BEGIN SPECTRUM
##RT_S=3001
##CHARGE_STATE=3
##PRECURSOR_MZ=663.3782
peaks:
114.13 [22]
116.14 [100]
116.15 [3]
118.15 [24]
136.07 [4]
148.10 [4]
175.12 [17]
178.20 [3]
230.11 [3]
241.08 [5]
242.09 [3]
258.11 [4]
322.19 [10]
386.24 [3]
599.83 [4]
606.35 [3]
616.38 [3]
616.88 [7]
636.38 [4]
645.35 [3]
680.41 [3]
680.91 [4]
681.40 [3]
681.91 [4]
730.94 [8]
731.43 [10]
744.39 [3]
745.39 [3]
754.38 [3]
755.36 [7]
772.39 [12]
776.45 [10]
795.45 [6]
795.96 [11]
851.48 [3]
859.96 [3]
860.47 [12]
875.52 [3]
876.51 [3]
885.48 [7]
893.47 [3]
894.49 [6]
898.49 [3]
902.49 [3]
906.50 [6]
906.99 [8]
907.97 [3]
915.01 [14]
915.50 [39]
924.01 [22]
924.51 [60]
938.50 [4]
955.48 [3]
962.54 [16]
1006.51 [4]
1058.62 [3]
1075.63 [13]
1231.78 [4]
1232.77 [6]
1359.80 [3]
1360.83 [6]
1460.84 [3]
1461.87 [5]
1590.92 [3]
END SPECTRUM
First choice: [+28.0313]-LQEETGAK[+28.0313]ISVLGK[+28.0313]GSMR (probable, 90%)
Elemental formula: C86H154N24O27S; Precursor error: -0.4 ppm; Share of listed intensity explained: 36%; Cleavages seen: 12 of 17; Source protein: KH domain-containing, RNA-binding, signal transduction-associated protein 1 (Khdrbs1, Q60749); Position in protein: 187-204; Protein's organism: Mus musculus; Precursor neutral mass: 1987.113 Da; Order taken from the database: G6-A7, L12-G13, K14-M17
Peaks accounted for:
ion	m/z
y1	175.12
y5	606.35
y7	776.45
y8	875.52
y9	962.54
y10	1075.63
y11	1231.78
y11++	616.38
y13	1359.80
y13++	680.41
y14	1460.84
y14++	730.94
y15++	795.45
y16++	859.96
y17++	924.01
y6-H2O	645.35
y10-NH3	1058.62
y16-NH3++	851.48
y17-H2O++	915.01
y17-NH3++	915.50
b17-H2O++	898.49
a1	114.13
internal-TGA	230.11
y13++ M+1	680.91

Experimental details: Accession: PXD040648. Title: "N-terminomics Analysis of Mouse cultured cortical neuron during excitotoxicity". Sample source (organism): Mus musculus. The study asks which neuronal proteins are proteolytically processed during glutamate-induced excitotoxicity, using N-terminomics (TAILS) on cultured mouse cortical neurons. Untreated neurons and neurons treated with 100 µM glutamate, with or without 20 µM calpeptin, for 30 or 240 min were differentially dimethyl-labelled and combined 1:1, in three biological replicates. These runs appear to be fractions of a calpeptin plus glutamate, 240 min, replicate 3 mix. Recorded for this sample: strain: C57BL/6; material: primary cortical neurons (embryonic, 7 days in vitro); medium: neurobasal medium with B27; extract: N-terminal peptide enrichment (TAILS); fraction: fraction 2. Protease used: trypsin. Peptides were fragmented with HCD and the spectra were recorded on LTQ Orbitrap.